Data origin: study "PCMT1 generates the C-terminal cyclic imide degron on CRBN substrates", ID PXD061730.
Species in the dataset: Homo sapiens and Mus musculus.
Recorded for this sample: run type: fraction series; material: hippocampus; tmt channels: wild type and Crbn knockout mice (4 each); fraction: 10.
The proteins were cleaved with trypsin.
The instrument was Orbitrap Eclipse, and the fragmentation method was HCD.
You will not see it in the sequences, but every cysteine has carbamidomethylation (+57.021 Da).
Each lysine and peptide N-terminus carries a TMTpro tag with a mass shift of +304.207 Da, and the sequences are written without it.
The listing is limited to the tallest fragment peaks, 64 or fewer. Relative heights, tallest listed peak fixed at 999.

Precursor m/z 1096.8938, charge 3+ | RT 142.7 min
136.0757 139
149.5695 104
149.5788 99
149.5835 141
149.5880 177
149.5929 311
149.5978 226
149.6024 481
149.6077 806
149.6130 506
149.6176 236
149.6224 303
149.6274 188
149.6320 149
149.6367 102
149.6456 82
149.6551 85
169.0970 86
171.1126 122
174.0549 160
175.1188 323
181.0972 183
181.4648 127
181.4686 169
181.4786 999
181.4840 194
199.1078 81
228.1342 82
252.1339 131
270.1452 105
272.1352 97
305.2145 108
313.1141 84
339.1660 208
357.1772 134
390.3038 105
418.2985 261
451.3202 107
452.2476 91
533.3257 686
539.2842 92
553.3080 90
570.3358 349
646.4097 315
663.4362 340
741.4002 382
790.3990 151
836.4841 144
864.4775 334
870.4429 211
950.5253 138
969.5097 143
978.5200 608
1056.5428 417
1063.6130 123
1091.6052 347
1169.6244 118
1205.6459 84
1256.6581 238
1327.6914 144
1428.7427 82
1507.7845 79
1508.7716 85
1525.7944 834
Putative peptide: LDLW[+31.9898]NLNNDTEVPTASISVEGNPALNR
Certainty: very likely, 90%
Not ruled out: -
Mods: dioxidation on W4 | Mass error: +0.0 ppm | Matched intensity: 53% | Backbone bonds with an ion: 18 of 26 | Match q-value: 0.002 | Measured neutral mass: 3287.660 Da | Order not fixed by the main ion series: N8-V12, G21-N22, P23-N26
Fragment matches: [(169.0970, "internal-PA"), (171.1126, "internal-PT-CO"), (175.1188, "y1"), (181.0972, "internal-PT-H2O"), (199.1078, "internal-PT"), (228.1342, "internal-NL"), (252.1339, "internal-PTA-H2O"), (270.1452, "internal-PTA"), (272.1352, "y2-NH3"), (305.2145, "whole tag"), (357.1772, "internal-PTAS"), (390.3038, "a1"), (418.2985, "b1"), (533.3257, "b2"), (553.3080, "y5-NH3"), (570.3358, "y5"), (646.4097, "b3"), (741.4002, "y7"), (836.4841, "a4"), (864.4775, "b4"), (870.4429, "y8"), (950.5253, "a5"), (969.5097, "y9"), (978.5200, "b5"), (1056.5428, "y10"), (1063.6130, "a6"), (1091.6052, "b6"), (1169.6244, "y11"), (1205.6459, "b7"), (1256.6581, "y12"), (1327.6914, "y13"), (1428.7427, "y14"), (1507.7845, "y15-H2O"), (1508.7716, "y15-NH3"), (1525.7944, "y15")]